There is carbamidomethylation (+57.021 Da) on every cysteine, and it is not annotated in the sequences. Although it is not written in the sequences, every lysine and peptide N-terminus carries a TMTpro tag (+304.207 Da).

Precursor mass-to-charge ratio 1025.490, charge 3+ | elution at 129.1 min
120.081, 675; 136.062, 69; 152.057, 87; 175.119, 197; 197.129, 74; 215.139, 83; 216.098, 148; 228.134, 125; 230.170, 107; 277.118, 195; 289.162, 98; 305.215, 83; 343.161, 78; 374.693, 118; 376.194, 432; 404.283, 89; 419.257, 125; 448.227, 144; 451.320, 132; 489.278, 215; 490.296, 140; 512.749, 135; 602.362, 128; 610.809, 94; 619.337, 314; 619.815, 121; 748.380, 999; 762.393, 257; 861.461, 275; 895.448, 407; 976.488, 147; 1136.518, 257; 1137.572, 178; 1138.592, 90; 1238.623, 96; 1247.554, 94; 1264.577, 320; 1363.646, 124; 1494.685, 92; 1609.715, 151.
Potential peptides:
* NAEEFELTNIDMVQCDVCLLSNR (confidence 0.99)
Matched intensity: 85% | Backbone bonds with an ion: 20 of 22 | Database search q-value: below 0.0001
Annotated peaks:
* 175.119 = y1
* 289.162 = y2
* 376.194 = y3
* 489.278 = y4
* 602.362 = y5
* 762.393 = y6
* 861.461 = y7
* 976.488 = y8
* 1136.518 = y9
* 1264.577 = y10
* 1363.646 = y11
* 1494.685 = y12
* 1609.715 = y13
* 419.257 = b1
* 490.296 = b2
* 619.337 = b3
* 748.380 = b4
* 895.448 = b5
* 1137.572 = b7
* 1238.623 = b8
* 1247.554 = y10-NH3
* 197.129 = internal LT-H2O
* 215.139 = internal LT
* 216.098 = internal TN
* 228.134 = internal NI
* 277.118 = internal EF
* 343.161 = internal NID
* 120.081 = imm(F)
* 305.215 = tag ion

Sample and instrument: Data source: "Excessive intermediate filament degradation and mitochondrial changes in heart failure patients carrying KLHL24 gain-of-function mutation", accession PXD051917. Species: Homo sapiens. The digestion used trypsin. Mass spectrometer: Orbitrap Exploris 480. Fragmentation method: HCD.